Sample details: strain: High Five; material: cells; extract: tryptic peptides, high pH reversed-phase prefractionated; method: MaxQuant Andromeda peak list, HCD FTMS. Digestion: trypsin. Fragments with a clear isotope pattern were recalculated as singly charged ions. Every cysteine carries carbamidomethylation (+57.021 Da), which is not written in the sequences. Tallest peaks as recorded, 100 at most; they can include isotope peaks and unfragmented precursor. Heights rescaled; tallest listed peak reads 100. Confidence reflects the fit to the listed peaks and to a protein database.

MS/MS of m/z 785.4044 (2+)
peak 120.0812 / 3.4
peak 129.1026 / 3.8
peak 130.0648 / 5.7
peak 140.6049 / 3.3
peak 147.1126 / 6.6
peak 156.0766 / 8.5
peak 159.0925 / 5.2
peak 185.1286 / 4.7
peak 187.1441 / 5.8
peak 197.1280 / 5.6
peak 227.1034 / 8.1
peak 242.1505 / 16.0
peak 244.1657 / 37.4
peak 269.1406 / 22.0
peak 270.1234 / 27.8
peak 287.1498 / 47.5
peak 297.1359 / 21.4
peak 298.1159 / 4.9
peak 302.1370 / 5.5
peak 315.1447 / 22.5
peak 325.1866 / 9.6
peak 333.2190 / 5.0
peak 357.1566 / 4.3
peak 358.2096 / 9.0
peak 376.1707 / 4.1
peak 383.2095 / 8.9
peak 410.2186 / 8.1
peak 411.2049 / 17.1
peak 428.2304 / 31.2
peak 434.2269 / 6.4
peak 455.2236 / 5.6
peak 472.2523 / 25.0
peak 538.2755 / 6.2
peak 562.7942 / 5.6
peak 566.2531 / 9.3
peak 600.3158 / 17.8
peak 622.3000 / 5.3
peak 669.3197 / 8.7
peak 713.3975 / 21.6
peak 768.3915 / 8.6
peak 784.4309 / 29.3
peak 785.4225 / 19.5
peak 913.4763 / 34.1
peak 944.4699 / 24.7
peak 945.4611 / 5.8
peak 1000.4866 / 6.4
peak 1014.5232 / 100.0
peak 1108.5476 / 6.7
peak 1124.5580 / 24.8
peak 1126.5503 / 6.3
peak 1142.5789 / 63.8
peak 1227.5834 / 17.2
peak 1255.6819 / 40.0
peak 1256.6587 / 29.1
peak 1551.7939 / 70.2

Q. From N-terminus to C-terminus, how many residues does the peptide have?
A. 13 residues.

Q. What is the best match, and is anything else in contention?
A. QWLQTEALQNNPK, almost certain

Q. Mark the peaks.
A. y1-H2O 129.1026; y1 147.1126; W immonium 159.0925; AL internal 185.1286; LQ internal 242.1505; y2 244.1657; a2 287.1498; b2-H2O 297.1359; b2-NH3 298.1159; TEA internal 302.1370; b2 315.1447; y3 358.2096; b3-H2O 410.2186; b3-NH3 411.2049; b3 428.2304; y4-NH3 455.2236; y4 472.2523; b4-H2O 538.2755; y10-H2O^2 562.7942; y5 600.3158; y6 713.3975; y8 913.4763; y9 1014.5232; y10-H2O 1124.5580; y10 1142.5789; y11 1255.6819

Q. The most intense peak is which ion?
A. The signal at m/z 1014.5232 corresponds to y9, namely the last 9 residues (TEALQNNPK), charge 1+.

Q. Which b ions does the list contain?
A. b2 and b3.

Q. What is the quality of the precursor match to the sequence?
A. Against the calculated m/z of 785.4046, the error is -0.3 ppm.

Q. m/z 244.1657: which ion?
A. Assignment for m/z 244.1657: y2, i.e. the last 2 residues (PK), charge 1+.